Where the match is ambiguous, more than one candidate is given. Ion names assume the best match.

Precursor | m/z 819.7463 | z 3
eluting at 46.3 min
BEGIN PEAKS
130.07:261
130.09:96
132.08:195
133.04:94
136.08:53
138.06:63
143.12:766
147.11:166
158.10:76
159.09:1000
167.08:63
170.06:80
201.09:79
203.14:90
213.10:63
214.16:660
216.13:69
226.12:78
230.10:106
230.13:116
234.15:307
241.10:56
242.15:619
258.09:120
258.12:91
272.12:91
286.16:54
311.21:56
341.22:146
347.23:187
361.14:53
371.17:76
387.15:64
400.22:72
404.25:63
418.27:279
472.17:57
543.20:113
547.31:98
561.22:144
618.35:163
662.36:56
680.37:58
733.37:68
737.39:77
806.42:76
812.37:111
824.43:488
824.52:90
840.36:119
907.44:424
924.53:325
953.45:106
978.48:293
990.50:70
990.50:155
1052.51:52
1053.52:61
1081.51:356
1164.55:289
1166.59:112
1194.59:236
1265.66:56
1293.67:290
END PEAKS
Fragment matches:
147.11 → y_1 +K
234.15 → y_2 +S
347.23 → y_3 +L
418.27 → y_4 +A
547.31 → y_5 +E
618.35 → y_6 +A
733.37 → y_7 +D
907.44 → y_9 +SS
978.48 → y_10 +A
1164.55 → y_11 +W
242.15 → b_2 +[Carbamidomethyl]-LA
341.22 → b_3 +V
680.37 → b_6 +TTH
737.39 → b_7 +G
824.43 → b_8 +S
1081.51 → b_10 +PC[Carbamidomethyl]
1194.59 → b_11 +L
1293.67 → b_12 +V
130.09 → y_1-NH3
216.13 → y_2-H2O
662.36 → b_6-H2O
806.42 → b_8-H2O
143.12 → a_1
214.16 → a_2
1053.52 → a_10
201.09 → int AE
230.10 → int PC[Carbamidomethyl]-CO
230.13 → int WA-CO
258.09 → int PC[Carbamidomethyl]
258.12 → int WA
272.12 → int AEA
286.16 → int VW
361.14 → int ASSD
371.17 → int PC[Carbamidomethyl]L
387.15 → int DAEA
133.04 → imm C(cam)
159.09 → imm W
What it could be:
1. [Carbamidomethyl]-LAVTTHGSPC[Carbamidomethyl]LVWASSDAEALSK [uncertain]

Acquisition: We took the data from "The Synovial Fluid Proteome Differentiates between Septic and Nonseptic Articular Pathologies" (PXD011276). The sample is from Equus caballus. Sample details: material: synovial fluid; health: osteochondrosis; extract: ProteoMiner low-abundance protein enrichment, on-bead tryptic digest. The digesting enzyme was trypsin. MS used: Q Exactive.